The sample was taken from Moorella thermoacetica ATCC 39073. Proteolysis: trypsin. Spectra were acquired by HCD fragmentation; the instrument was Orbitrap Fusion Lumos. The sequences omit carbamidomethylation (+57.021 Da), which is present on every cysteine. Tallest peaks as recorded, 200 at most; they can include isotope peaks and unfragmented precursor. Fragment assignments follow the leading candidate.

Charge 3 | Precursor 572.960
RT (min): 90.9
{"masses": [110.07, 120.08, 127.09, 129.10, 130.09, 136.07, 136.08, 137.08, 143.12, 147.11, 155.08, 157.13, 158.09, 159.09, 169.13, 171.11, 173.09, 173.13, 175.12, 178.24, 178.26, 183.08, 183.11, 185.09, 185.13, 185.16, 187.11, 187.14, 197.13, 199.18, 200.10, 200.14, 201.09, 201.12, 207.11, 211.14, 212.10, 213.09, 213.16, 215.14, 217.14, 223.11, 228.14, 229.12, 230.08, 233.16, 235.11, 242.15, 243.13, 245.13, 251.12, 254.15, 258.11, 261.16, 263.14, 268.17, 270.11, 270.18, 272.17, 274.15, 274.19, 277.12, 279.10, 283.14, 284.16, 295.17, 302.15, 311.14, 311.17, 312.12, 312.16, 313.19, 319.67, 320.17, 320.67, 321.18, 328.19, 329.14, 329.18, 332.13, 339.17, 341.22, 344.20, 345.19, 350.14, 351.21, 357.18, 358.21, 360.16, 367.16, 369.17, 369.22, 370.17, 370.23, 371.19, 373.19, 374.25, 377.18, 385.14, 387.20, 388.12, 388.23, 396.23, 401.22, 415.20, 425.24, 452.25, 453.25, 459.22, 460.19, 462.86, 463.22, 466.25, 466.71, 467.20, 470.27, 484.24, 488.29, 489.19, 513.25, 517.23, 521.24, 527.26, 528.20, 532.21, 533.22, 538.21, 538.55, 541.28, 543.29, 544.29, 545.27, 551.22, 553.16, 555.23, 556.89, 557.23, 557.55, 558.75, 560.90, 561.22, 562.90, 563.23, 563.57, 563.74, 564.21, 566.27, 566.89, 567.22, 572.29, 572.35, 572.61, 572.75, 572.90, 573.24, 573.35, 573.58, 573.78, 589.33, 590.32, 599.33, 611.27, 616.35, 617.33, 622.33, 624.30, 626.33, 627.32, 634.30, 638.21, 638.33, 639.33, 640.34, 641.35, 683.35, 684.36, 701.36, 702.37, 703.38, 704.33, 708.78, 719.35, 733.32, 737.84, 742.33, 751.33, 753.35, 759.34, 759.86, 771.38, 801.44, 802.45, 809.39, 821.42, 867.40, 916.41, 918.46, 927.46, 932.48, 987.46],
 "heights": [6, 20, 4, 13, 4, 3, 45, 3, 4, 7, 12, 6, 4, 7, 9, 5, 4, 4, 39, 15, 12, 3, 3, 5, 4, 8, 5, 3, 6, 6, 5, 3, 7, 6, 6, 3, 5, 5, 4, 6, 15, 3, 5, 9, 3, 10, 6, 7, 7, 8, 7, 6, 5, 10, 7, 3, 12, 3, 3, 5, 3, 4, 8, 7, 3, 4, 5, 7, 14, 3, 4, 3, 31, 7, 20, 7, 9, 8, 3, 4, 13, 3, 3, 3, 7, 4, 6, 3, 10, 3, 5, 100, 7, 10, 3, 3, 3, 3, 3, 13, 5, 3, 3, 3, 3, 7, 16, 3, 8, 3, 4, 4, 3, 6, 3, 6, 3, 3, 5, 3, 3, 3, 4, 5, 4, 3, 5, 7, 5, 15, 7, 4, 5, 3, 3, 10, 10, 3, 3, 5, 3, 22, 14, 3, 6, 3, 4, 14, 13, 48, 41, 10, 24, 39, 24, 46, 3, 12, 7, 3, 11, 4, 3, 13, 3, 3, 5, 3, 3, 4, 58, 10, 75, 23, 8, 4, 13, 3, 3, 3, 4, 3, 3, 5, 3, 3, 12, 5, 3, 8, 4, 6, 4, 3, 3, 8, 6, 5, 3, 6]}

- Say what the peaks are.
  120.08 is F immonium | 136.08 is Y immonium | 137.08 is Y immonium 13C | 158.09 is y1-NH3+ | 173.09 is a2+ | 175.12 is y1+ | 183.08 is b2-H2O+ | 201.09 is b2+ | 228.14 is internal-AGV | 258.11 is b3+ | 270.11 is internal-DPG | 270.18 is internal-GVL | 272.17 is y2+ | 319.67 is y6++ | 320.17 is y6++ 13C | 329.18 is a4+ | 339.17 is b4-H2O+ | 350.14 is internal-AYD | 351.21 is y3-H2O+ | 357.18 is b4+ | 367.16 is internal-PGDP | 369.22 is y3+ | 370.23 is y3+ 13C | 374.25 is internal-LFI | 377.18 is y7++ | 385.14 is internal-DPGD | 452.25 is b5-H2O+ | 453.25 is b5-H2O+ 13C | 463.22 is internal-IAYD | 466.25 is y4-H2O+ | 470.27 is b5+ | 484.24 is y4+ | 541.28 is y5+ | 599.33 is b6-H2O+ | 617.33 is b6+ | 624.30 is y11++ | 638.33 is y6+ | 639.33 is y6+ 13C | 753.35 is y7+ | 801.44 is b8+ | 916.41 is y8+ | 987.46 is y9+

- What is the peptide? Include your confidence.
  EAGVLFIAYDPGDPPR - 0.99

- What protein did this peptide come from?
  4Fe-4S ferredoxin, iron-sulfur binding protein (Moth_1194, Q2RJ81), residues 1282 to 1297; number of other genes with the same peptide: 3.

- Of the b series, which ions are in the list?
  b2, b3, b4, b5, b6 and b8.

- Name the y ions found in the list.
  y1, y2, y3, y4, y5, y6, y7, y8, y9 and y11.

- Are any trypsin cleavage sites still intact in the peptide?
  No site was missed.